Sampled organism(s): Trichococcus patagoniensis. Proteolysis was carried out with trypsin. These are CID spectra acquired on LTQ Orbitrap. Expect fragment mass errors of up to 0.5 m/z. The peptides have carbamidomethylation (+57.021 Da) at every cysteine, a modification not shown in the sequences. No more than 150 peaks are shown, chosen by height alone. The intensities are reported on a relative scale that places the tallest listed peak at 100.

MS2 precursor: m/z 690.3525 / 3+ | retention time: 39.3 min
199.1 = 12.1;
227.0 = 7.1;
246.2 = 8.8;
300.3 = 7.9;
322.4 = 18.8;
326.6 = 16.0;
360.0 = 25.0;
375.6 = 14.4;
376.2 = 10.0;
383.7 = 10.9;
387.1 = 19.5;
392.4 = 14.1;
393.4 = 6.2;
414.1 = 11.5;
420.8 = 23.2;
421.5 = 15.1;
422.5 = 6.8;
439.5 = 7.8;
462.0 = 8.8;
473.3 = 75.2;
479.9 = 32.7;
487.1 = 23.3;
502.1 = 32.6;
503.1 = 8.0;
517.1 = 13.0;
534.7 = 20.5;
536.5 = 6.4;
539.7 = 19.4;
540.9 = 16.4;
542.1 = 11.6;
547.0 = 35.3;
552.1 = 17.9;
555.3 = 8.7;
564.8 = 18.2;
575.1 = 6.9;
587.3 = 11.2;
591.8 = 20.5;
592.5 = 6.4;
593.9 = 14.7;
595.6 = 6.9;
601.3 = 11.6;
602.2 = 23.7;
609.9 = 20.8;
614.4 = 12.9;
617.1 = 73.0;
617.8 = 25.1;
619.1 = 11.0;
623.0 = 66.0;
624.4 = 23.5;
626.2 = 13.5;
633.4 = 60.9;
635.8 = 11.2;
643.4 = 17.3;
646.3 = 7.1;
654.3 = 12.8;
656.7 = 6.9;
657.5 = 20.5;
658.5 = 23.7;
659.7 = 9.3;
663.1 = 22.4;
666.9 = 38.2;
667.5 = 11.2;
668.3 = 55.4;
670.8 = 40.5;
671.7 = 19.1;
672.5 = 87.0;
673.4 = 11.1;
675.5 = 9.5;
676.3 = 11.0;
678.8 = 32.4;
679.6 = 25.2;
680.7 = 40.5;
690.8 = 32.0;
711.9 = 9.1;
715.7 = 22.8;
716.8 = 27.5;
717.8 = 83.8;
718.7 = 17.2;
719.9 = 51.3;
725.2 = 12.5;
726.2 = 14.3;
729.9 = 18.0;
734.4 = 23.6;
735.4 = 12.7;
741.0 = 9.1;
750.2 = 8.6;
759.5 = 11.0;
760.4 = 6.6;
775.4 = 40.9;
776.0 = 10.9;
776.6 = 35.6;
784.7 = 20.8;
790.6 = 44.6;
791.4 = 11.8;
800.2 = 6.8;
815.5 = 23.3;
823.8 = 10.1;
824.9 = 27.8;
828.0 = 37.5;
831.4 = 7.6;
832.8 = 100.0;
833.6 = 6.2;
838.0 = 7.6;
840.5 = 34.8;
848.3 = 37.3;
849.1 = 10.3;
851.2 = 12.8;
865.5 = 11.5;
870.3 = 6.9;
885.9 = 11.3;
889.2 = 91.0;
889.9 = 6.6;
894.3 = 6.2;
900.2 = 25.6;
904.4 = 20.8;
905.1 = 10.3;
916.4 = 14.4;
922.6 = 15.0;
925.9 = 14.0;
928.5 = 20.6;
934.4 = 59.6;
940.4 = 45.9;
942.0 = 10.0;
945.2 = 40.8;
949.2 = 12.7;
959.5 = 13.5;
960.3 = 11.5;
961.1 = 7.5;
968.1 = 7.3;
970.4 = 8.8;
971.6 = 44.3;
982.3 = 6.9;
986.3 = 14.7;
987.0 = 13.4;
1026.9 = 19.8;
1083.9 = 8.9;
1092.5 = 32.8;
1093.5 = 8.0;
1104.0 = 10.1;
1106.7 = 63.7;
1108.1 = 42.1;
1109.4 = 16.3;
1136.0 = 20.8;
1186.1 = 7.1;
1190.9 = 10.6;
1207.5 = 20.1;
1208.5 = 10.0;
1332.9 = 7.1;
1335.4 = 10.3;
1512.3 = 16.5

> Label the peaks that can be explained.
y7 (848.3), y8 +P (945.2), y8++ (473.3), y9 +F (1092.5), y9++ (547.0), y10 +D (1207.5), y11++ +K (668.3), y12++ +V (717.8), y13++ +D (775.4), y14++ +D (832.8), y15++ +I (889.2), b6 (734.4), b14++ (824.9), y7-NH3 (831.4), b3-H2O (387.1), b4-H2O (502.1), b11-H2O++ (666.9), b4-H2O M+1 (503.1), b6 M+1 (735.4), y9 M+1 (1093.5), y10 M+1 (1208.5)

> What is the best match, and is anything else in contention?
QYIDDVKDFPEQGIVFR
Confidence in the match: 99%
Other candidates: none